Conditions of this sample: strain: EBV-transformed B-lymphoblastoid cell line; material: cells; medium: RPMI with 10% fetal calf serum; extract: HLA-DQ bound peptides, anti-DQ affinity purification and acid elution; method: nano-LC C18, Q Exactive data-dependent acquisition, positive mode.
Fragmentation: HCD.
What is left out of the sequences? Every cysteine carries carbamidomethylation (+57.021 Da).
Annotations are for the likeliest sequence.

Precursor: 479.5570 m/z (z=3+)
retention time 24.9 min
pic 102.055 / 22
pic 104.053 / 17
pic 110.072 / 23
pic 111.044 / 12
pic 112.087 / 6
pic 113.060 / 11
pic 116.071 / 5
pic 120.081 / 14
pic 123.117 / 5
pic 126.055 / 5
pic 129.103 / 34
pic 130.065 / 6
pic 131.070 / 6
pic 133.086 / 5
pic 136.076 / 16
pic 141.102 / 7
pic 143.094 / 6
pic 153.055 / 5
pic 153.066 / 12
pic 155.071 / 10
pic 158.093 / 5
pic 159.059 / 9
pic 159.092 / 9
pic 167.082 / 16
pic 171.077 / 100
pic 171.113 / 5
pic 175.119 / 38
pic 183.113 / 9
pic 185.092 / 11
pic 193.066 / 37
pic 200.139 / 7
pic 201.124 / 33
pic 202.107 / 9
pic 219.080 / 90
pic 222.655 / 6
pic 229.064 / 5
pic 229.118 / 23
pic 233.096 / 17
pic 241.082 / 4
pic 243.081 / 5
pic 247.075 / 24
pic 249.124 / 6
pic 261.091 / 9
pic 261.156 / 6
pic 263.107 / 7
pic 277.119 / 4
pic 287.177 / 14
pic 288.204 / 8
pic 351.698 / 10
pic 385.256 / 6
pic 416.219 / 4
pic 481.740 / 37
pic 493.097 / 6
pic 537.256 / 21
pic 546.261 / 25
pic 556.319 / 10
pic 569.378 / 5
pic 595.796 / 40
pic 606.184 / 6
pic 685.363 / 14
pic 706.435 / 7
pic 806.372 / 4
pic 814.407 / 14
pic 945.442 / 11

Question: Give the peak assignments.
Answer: imm. E 102.055, imm. M 104.053, imm. R-NH3 112.087, y1-NH3 158.093, y1 175.119, int VE-CO 201.124, a2 219.080, y3++ 222.655, b2-H2O 229.064, int VE 229.118, int EM-CO 233.096, int EM-H2O 243.081, b2 247.075, int EM 261.091, y4++ 287.177, y2 288.204, y5++ 351.698, y6++ 416.219, y7++ 481.740, y8-H2O++ 537.256, y8++ 546.261, y4-NH3 556.319, y9++ 595.796, y5-NH3 685.363, y6-NH3 814.407, y7-NH3 945.442

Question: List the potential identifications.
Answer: DMVEMEEERLR
Confidence in the match: 99%
Other candidates: -

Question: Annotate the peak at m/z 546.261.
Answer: Ion: y8++. m/z: 546.261. Corresponds to the last 8 residues (EMEEERLR), charge 2+.